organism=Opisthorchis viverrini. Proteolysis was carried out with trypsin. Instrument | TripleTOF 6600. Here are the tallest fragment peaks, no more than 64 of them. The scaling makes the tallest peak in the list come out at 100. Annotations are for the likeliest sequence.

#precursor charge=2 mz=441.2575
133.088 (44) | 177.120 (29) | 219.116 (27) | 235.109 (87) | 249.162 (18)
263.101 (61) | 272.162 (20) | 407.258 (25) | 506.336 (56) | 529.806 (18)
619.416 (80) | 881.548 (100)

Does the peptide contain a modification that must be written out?
No.

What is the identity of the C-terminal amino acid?
K = lysine.

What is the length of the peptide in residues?
Length: 7 residues.

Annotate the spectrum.
a2 = 235.109, b2 = 263.101, y3 = 407.258, y4 = 506.336, y5 = 619.416

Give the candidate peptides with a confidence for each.
DFLVFLK
How sure: near certain, 98%

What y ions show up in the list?
y3, y4 and y5.